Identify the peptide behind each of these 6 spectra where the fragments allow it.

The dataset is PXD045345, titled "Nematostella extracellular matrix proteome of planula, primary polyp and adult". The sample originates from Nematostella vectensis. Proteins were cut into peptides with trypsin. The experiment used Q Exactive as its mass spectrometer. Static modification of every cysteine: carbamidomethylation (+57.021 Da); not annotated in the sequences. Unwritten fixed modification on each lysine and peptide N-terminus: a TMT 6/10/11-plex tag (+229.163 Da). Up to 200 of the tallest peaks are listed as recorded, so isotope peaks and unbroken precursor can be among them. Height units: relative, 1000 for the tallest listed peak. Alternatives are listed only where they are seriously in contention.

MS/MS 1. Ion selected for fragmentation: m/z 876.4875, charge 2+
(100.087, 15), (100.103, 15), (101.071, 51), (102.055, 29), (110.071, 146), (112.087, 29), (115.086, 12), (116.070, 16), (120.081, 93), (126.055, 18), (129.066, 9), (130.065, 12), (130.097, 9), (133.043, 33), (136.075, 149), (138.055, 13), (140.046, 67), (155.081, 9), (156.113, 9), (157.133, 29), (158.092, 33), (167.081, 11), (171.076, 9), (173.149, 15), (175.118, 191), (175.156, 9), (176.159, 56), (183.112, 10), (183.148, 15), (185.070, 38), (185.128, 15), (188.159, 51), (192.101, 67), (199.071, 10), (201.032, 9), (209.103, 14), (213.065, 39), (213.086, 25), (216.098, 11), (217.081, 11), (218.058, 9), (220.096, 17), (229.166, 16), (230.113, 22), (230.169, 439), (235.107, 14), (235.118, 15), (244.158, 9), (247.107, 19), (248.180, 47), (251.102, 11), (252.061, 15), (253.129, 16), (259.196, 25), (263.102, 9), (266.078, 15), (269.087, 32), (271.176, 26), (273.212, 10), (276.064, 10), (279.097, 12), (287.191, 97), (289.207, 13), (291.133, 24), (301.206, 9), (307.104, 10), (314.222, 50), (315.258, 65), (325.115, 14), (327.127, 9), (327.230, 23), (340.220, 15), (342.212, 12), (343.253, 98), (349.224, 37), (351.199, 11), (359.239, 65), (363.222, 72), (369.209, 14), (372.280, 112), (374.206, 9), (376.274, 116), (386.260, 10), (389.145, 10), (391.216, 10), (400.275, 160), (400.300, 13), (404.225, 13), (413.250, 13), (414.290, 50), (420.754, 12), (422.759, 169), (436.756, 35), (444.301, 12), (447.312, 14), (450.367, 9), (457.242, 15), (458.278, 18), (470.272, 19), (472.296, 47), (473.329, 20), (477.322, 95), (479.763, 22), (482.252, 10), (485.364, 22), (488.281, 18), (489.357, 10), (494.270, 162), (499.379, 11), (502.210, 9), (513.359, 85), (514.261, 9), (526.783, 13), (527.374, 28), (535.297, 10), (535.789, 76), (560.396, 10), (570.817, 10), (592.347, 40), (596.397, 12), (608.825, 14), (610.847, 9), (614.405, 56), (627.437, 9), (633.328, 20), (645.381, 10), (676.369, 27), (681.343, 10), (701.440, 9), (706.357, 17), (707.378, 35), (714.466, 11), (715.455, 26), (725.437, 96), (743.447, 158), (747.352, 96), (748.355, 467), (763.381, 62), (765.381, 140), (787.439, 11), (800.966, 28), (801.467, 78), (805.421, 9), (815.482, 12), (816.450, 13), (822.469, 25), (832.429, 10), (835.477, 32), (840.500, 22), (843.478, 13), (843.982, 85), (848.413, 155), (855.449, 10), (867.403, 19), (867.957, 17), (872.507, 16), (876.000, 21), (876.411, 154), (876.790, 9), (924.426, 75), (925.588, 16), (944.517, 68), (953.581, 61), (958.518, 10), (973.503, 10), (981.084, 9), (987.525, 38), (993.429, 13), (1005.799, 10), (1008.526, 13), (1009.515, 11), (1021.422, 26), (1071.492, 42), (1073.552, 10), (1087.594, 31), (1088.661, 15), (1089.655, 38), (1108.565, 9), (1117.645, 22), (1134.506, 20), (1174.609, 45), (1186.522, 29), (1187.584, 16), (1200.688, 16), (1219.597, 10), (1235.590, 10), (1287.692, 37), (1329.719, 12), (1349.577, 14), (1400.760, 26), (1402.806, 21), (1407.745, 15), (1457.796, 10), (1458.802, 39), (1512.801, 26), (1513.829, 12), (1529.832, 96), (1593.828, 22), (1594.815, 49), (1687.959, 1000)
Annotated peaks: y1+ +R = 175.12, y3+ +AI = 359.24, y4+ +E = 488.28, b1+ +G = 287.19, b2+ +I = 400.28, b3+ +I = 513.36, b4+ +T = 614.41, b5+ +E = 743.45, b6+ +P = 840.50, b7+ +I = 953.58, y1-NH3+ = 158.09, y2-NH3+ = 271.18, y3-NH3+ = 342.21, y4-H2O+ = 470.27, y8-CH4SO+ = 944.52, y9-CH4SO+ = 1073.55, y10-CH4SO+ = 1174.61, y11-CH4SO+ = 1287.69, b4-H2O+ = 596.40, b5-H2O+ = 725.44, a1+ = 259.20, a2+ = 372.28, a3+ = 485.36, a5+ = 715.46, a7+ = 925.59, p-CH4SO++ = 843.98, imm E = 102.06, imm R-NH3 = 112.09, imm Y = 136.08, whole tag = 230.17
Candidate: GIITEPIYM[+15.9949]EAIR via the M+1 peak
ID confidence: 0.99
Elemental formula: C76[13C]4H132N17[15N]O23S
Calculated monoisotopic mass: 1749.9538 Da
Residues whose order the peaks leave open: Y8-M9, A11-I12

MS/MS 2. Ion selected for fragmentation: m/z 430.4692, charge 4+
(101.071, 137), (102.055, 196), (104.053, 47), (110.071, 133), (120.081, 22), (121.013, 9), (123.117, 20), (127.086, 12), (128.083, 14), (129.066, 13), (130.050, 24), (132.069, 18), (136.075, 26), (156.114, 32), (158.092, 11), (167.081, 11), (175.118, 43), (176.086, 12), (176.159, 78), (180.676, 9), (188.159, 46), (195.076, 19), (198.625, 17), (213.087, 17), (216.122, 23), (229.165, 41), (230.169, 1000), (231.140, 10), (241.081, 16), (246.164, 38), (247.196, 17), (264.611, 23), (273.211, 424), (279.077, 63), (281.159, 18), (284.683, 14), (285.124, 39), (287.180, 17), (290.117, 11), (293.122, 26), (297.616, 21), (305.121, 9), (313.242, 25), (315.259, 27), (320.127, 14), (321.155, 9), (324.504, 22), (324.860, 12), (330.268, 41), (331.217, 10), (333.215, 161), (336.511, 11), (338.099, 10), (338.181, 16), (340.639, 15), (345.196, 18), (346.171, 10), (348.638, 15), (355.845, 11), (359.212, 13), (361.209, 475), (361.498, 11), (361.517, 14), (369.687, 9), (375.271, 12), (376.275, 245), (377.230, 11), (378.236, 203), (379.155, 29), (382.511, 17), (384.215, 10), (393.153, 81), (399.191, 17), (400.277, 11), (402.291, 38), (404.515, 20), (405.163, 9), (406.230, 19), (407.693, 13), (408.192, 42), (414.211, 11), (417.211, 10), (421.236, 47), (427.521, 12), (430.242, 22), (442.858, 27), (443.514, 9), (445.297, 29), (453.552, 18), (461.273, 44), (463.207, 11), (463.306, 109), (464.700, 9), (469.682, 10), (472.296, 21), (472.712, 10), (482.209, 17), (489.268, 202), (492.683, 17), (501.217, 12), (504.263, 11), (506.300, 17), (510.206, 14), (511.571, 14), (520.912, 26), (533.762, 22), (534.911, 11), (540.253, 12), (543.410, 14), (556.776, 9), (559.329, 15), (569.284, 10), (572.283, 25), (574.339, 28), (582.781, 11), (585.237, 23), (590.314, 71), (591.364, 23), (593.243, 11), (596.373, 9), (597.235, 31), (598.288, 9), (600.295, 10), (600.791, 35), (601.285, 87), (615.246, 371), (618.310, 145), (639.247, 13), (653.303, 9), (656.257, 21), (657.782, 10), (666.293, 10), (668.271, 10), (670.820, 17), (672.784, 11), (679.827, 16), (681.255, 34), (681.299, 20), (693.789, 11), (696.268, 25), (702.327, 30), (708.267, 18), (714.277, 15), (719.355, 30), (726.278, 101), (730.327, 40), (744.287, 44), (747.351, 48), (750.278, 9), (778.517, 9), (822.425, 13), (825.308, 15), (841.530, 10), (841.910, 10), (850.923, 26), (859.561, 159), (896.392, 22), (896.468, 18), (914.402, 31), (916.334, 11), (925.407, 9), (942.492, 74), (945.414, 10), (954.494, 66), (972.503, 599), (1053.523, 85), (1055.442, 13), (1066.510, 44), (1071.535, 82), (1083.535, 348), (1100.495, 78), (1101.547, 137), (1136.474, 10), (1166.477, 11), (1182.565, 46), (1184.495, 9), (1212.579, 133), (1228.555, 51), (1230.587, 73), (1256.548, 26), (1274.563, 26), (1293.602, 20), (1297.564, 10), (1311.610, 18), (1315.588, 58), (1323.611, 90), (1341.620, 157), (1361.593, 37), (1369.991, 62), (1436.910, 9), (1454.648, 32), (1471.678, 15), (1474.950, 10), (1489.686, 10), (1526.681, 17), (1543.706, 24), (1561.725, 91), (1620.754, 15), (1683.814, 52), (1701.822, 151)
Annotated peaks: none
Candidate: no confident match

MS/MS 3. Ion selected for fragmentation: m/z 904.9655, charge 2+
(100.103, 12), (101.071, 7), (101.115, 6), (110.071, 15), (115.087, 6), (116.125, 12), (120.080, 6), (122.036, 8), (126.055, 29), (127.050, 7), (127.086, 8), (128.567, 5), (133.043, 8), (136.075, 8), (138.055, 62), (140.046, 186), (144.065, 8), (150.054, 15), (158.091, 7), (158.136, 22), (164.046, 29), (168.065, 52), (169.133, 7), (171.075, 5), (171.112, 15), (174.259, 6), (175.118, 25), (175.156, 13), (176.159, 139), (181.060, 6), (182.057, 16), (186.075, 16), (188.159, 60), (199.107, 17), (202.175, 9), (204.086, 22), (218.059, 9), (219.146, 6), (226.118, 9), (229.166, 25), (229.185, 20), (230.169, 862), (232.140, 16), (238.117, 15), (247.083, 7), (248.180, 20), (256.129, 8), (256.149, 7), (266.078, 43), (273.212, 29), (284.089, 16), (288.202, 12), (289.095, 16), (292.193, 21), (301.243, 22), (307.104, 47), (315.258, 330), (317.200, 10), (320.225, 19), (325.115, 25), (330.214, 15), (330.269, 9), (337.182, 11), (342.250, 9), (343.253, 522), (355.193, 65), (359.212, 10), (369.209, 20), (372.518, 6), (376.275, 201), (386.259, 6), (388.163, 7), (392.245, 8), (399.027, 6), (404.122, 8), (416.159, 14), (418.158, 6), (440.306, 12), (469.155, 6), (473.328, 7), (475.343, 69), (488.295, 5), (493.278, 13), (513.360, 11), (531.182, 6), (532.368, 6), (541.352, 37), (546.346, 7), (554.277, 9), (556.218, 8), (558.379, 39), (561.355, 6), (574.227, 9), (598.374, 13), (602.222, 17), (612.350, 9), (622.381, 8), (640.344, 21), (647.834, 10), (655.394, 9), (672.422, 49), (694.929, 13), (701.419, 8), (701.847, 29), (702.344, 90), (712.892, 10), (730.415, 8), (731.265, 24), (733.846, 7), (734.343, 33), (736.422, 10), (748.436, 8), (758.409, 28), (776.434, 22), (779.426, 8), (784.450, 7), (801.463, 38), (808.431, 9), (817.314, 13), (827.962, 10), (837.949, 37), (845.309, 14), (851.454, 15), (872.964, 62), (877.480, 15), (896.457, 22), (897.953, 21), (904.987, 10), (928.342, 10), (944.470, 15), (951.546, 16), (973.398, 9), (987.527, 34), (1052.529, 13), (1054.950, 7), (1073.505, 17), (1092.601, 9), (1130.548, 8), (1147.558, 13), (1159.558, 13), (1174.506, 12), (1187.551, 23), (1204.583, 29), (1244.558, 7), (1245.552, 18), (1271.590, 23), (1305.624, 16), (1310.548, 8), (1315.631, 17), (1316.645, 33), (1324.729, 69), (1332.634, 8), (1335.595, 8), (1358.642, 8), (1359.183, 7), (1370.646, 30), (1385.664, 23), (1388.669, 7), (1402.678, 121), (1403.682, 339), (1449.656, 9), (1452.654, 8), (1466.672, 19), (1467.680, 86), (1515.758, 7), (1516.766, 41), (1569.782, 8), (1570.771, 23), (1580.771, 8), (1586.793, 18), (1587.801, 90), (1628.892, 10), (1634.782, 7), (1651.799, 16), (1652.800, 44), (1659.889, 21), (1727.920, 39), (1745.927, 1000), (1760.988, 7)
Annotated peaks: y1+ +K = 376.28, y2+ +V = 475.34, y3+ +M[+15.9949] = 622.38, y4+ +N = 736.42, y11+ = 1466.67, y11++ = 733.85, b1+ +L = 343.25, b2+ +P = 440.31, b3+ +T = 541.35, b4+ +G = 598.37, b5+ +C = 758.41, b7+ +GE = 944.47, b8+ +Q[+0.9840] = 1073.51, b9+ +N = 1187.55, y3-CH4SO+ = 558.38, y4-CH4SO+ = 672.42, y5-CH4SO+ = 801.46, y7-CH4SO+ = 987.53, y8-CH4SO+ = 1147.56, y9-CH4SO+ = 1204.58, y10-CH4SO+ = 1305.62, y11-CH4SO+ = 1402.68, y11-NH3+ = 1449.66, y11-CH4SO++ = 701.85, a1+ = 315.26, a3+ = 513.36, a9+ = 1159.56, p-CH4SO++ = 872.96, p-NH3++ = 896.46, internal PTG-H2O = 238.12, internal PTG = 256.13, internal GCGE = 404.12, internal PTGC = 416.16, internal PTGCGE = 602.22, imm C(cam) = 133.04, whole tag = 230.17
Candidate: LPTGCGEQ[+0.9840]NM[+15.9949]VK
ID confidence: 0.99
Elemental formula: C70[13C]8H131N17[15N]2O25S2
Calculated monoisotopic mass: 1807.9214 Da
Precursor mass error: -2.7 ppm
Residues whose order the peaks leave open: G6-E7

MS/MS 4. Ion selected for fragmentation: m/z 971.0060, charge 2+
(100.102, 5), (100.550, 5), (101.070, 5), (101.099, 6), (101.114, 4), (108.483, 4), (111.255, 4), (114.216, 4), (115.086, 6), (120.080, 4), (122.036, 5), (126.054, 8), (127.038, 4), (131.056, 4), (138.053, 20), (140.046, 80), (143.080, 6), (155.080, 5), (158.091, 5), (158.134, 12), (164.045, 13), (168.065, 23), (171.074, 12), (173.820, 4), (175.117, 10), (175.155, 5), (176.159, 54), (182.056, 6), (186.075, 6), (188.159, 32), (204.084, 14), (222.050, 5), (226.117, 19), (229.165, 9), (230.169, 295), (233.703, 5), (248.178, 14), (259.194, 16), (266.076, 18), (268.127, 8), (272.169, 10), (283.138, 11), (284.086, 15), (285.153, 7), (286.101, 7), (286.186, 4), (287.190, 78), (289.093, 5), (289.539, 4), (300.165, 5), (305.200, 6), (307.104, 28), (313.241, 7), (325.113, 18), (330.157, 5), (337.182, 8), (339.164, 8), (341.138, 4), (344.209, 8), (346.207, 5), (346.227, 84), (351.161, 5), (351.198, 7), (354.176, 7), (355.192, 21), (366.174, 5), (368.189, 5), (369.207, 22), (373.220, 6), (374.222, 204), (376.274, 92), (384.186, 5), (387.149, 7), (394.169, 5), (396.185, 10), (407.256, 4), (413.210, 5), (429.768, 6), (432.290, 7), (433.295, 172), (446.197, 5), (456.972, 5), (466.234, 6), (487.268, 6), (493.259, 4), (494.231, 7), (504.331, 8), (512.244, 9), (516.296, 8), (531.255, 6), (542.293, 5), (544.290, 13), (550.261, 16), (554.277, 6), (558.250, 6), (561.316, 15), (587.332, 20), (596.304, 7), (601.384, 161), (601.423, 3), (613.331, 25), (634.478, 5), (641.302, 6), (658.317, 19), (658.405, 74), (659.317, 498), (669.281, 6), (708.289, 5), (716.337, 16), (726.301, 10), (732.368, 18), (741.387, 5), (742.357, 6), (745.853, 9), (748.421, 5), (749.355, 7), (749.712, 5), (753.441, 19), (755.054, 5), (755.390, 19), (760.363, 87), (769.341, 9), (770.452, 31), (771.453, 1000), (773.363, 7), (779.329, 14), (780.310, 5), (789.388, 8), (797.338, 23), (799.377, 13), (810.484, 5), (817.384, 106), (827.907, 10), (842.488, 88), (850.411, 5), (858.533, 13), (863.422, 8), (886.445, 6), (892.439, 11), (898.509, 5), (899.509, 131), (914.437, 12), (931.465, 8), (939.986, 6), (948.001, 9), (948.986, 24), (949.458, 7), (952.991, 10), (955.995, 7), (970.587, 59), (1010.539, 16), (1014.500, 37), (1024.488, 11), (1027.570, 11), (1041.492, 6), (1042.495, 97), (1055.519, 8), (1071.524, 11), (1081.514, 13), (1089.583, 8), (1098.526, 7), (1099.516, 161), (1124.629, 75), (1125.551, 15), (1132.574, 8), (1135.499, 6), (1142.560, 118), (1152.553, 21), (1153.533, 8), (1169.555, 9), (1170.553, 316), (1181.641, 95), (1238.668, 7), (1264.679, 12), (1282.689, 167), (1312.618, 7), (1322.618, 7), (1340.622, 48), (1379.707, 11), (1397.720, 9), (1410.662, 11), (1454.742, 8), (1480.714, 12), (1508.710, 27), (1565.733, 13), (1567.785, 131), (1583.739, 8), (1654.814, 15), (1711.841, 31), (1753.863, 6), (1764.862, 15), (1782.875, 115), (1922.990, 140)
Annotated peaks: y1+ +K = 376.27, y2+ +G = 433.30, y3+ +A = 504.33, y4+ +P = 601.38, y5+ +G = 658.41, y6+ +P[+15.9949] = 771.45, y7+ +A = 842.49, y8+ +G = 899.51, y9+ +Q = 1027.57, y10+ +P = 1124.63, y11+ +G = 1181.64, y12+ +T = 1282.69, y13+ +D = 1397.72, y14+ +G = 1454.74, y15+ +P[+15.9949] = 1567.79, y16+ +S = 1654.81, y16++ = 827.91, b1+ +G = 287.19, b2+ +S = 374.22, b3+ +P[+15.9949] = 487.27, b4+ +G = 544.29, b5+ +D = 659.32, b6+ +T = 760.36, b7+ +G = 817.38, b8+ +P = 914.44, b9+ +Q = 1042.50, b10+ +G = 1099.52, b11+ +A = 1170.55, b13+ +P[+15.9949]G = 1340.62, b15+ +PA = 1508.71, b16+ +G = 1565.73, y9-NH3+ = 1010.54, y12-H2O+ = 1264.68, y13-H2O+ = 1379.71, b5-H2O+ = 641.30, b6-H2O+ = 742.36, b7-H2O+ = 799.38, b9-H2O+ = 1024.49, b10-H2O+ = 1081.51, b11-H2O+ = 1152.55, b11-NH3+ = 1153.53, b13-H2O+ = 1322.62, a1+ = 259.19, a2+ = 346.23, a4+ = 516.30, a6+ = 732.37, a7+ = 789.39, a8+ = 886.45, a9+ = 1014.50, a10+ = 1071.52, a11+ = 1142.56, a13+ = 1312.62, a15+ = 1480.71, internal P[+15.9949]G-CO = 143.08, internal GP = 155.08, internal P[+15.9949]G = 171.07, internal PQ = 226.12, internal P[+15.9949]GP = 268.13, internal GPQ = 283.14, internal P[+15.9949]GD = 286.10, internal AP[+15.9949]GP = 339.16, internal PQGA = 354.18, internal TGPQ = 384.19, internal P[+15.9949]GDT = 387.15, internal P[+15.9949]GPAG = 396.19, imm Q = 101.07, whole tag = 230.17
Candidate: GSP[+15.9949]GDTGPQGAP[+15.9949]GPAGK
ID confidence: 0.75

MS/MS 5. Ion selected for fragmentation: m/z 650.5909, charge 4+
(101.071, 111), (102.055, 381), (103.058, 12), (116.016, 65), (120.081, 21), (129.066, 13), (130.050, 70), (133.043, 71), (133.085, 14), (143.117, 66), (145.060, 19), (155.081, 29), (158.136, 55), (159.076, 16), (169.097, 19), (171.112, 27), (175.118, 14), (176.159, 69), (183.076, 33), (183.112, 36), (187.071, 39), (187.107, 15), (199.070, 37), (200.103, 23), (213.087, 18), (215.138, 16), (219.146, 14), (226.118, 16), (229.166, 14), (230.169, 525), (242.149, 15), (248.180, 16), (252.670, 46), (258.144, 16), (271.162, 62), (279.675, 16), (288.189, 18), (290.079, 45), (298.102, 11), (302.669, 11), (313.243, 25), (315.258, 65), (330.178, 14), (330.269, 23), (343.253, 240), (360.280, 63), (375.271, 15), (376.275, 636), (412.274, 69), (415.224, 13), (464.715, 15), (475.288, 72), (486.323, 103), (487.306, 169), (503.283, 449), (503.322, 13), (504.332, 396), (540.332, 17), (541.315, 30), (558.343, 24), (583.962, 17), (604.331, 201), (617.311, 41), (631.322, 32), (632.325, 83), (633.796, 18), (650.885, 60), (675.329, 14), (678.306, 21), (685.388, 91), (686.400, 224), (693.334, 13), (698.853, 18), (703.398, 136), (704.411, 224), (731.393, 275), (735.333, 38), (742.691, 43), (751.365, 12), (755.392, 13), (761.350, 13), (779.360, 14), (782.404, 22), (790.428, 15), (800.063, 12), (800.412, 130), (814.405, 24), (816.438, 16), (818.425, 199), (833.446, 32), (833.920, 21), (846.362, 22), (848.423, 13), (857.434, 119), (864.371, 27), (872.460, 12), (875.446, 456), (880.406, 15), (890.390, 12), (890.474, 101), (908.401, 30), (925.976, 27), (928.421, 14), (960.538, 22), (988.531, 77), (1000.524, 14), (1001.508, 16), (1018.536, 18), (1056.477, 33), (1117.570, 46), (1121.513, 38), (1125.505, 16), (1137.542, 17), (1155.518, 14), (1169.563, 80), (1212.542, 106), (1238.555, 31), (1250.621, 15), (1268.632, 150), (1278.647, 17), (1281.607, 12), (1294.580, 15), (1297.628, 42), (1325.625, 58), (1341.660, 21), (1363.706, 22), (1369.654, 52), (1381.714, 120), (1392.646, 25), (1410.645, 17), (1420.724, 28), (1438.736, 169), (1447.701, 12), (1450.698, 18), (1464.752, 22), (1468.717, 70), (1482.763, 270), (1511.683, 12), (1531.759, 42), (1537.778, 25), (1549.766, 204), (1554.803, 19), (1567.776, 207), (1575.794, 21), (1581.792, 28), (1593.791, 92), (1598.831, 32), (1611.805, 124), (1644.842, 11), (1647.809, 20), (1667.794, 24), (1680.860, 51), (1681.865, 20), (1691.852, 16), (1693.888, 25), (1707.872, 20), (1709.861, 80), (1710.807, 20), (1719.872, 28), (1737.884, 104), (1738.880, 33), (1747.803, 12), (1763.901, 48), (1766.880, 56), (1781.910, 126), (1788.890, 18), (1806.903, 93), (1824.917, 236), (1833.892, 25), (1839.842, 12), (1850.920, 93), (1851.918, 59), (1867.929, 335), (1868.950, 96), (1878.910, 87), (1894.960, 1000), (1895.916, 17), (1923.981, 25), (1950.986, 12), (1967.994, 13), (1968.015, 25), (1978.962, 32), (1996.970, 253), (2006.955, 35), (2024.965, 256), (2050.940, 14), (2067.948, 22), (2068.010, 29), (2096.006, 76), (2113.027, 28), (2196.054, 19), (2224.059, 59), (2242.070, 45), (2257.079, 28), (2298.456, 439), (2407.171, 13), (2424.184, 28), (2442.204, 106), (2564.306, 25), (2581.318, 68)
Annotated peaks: none
Candidate: none found

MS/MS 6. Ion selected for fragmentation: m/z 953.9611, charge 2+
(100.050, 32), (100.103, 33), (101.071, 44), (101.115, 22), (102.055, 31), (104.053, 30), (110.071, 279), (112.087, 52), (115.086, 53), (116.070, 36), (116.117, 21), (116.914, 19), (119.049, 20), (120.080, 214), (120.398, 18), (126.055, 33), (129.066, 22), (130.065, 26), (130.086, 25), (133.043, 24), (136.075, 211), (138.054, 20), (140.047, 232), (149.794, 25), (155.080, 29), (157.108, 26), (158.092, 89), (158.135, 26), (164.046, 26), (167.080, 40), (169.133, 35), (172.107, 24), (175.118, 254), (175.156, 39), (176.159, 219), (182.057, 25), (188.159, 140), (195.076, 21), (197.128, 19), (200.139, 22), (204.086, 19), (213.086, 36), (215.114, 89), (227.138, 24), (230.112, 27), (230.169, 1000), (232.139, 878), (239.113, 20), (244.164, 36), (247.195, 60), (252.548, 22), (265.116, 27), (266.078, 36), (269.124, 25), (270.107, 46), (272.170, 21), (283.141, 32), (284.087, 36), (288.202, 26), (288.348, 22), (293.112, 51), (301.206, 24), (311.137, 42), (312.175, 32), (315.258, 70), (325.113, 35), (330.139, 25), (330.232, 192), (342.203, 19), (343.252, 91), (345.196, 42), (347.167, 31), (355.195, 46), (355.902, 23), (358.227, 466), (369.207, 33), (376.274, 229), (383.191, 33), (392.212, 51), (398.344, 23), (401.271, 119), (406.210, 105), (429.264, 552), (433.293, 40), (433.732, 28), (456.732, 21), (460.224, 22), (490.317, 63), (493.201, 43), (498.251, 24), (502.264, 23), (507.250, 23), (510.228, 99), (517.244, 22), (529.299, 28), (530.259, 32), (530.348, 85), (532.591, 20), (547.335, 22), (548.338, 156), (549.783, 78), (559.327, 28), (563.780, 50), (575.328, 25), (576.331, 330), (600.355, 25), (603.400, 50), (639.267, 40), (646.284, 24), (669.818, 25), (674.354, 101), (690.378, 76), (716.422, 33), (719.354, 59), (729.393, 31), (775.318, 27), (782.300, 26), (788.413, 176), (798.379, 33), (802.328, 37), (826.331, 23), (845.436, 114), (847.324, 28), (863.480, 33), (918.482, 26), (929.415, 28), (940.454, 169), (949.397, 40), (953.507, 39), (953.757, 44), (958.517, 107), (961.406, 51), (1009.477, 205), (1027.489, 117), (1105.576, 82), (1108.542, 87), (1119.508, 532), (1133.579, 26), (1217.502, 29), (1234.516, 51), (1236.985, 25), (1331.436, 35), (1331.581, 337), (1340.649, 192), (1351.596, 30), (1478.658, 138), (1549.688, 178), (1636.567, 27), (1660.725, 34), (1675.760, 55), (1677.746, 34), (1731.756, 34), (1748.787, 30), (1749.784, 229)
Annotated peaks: y1+ +R = 175.12, y2+ +G = 232.14, y3+ +D = 347.17, y4+ +Y = 510.23, y5+ +E = 639.27, y6+ +Y = 802.33, y7+ +F = 949.40, y9+ +GL = 1119.51, y10+ +D = 1234.52, y11+ +P = 1331.58, y12+ +F = 1478.66, y13+ +A = 1549.69, b1+ +Q = 358.23, b2+ +A = 429.26, b3+ +F = 576.33, b5+ +PD = 788.41, b6+ +G = 845.44, b7+ +L = 958.52, b8+ +F = 1105.58, b12+ = 1675.76, y1-H2O+ = 157.11, y1-NH3+ = 158.09, y2-NH3+ = 215.11, y3-NH3+ = 330.14, y4-NH3+ = 493.20, y10-NH3+ = 1217.50, a1+ = 330.23, a2+ = 401.27, a3+ = 548.34, internal PD = 213.09, internal YE-CO = 265.12, internal PDG = 270.11, internal FY-CO = 283.14, internal YE = 293.11, internal FY = 311.14, internal PDGL = 383.19, internal PDGLF = 530.26, imm Q = 101.07, imm E = 102.06, imm R-NH3 = 112.09, imm F = 120.08, imm Y = 136.08, whole tag = 230.17
Candidate: QAFPDGLFYEYDGR
ID confidence: 0.99
Elemental formula: C86[13C]4H124N19[15N]O26
Calculated monoisotopic mass: 1905.9100 Da
Precursor mass error: -1.2 ppm
Residues whose order the peaks leave open: none